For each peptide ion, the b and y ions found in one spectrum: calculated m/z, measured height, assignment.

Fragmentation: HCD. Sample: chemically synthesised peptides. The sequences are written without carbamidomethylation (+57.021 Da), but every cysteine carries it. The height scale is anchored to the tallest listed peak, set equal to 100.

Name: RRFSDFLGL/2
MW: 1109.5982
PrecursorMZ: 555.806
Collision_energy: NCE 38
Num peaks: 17
132.102 7 y1
189.123 11 y2
274.159 2 b4++
302.207 1 y3
313.210 1 b2
331.672 100 b5++
405.206 13 b6++
449.276 1 y4
460.278 1 b3
461.748 5 b7++
490.259 5 b8++
547.310 2 b4
662.337 3 b5
809.405 2 b6
922.489 1 b7
954.504 1 y8
979.511 1 b8

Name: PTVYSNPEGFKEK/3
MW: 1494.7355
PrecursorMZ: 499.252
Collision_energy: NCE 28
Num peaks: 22
147.113 14 y1
199.108 35 b2
276.155 5 y2
298.176 13 b3
304.674 5 y5++
404.250 6 y3
417.721 100 y7++
461.239 20 b4
474.743 9 y8++
518.259 8 y9++
548.271 13 b5
551.319 5 y4
599.791 31 y10++
608.340 75 y5
649.325 45 y11++
662.314 45 b6
675.322 7 b12++
699.849 38 y12++
737.383 16 y6
834.436 36 y7
1035.510 10 y9
1198.574 3 y10

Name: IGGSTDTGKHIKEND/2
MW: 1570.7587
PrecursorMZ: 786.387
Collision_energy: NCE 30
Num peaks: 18
171.113 11 b2
248.088 11 y2
505.225 61 y4
531.241 20 b6
598.325 32 b12++
618.309 21 y5
662.846 48 b13++
672.823 16 y12++
701.334 35 y13++
719.868 39 b14++
729.845 100 y14++
755.368 31 y6
817.405 19 b9
1041.532 25 y9
1067.548 42 b11
1156.559 15 y10
1195.643 16 b12
1257.607 17 y11

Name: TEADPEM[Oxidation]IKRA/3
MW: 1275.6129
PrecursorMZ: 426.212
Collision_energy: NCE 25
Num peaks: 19
231.098 23 b2
244.171 1 y4++
246.156 2 y2
302.135 2 b3
317.689 1 y5++
374.251 1 y3
382.210 1 y6++
417.162 2 b4
430.737 100 y7++
487.335 2 y4
488.250 15 y8++
514.214 1 b5
523.769 77 y9++
588.290 15 y10++
634.370 3 y5
643.257 1 b6
763.413 1 y6
860.466 5 y7
975.493 1 y8